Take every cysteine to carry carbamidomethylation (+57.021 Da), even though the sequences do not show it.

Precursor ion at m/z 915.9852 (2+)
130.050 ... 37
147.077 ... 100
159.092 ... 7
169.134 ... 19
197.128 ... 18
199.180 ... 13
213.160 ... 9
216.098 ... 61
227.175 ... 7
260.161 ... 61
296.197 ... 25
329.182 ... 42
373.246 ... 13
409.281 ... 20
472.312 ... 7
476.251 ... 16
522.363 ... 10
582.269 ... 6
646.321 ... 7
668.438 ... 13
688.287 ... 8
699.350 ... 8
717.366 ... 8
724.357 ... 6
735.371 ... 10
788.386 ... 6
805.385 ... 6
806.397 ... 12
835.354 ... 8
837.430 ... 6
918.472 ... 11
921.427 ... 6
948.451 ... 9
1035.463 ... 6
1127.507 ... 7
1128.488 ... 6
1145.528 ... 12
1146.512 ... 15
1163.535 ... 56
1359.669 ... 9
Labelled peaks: {"130.050": "y1-NH3", "147.077": "y1", "169.134": "int. PV-CO", "197.128": "int. PV", "199.180": "int. LI-CO", "213.160": "int. VL", "216.098": "b2", "227.175": "int. LI", "260.161": "y2", "296.197": "int. PVV", "329.182": "b3", "373.246": "y3", "409.281": "int. PVVL", "472.312": "y4", "476.251": "b4", "522.363": "int. PVVLI", "646.321": "b6-H2O", "668.438": "y6", "717.366": "b7-H2O", "735.371": "b7", "788.386": "b8-H2O", "806.397": "b8", "921.427": "b9", "1035.463": "b10", "1145.528": "b11-H2O", "1146.512": "b11-NH3", "1163.535": "b11", "1359.669": "b13"}
Possible sequences: {"SQIFSTAADNQPVVLIQ": "confident, 99%"}
Explained intensity: 87%
Cleavages seen: 12 of 16
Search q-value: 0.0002
Source protein: Endoplasmic reticulum chaperone BiP (SMACR_06157, A0A8S8ZYZ2)
Taxon: Sordaria macrospora
Observed mass: 1829.956 Da
Residues whose order the peaks leave open: S1-Q2, S5-A7, P12-V13

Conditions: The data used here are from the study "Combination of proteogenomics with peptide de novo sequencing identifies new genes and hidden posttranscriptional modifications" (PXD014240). Origin (species): Sordaria macrospora. The proteins were cleaved with trypsin.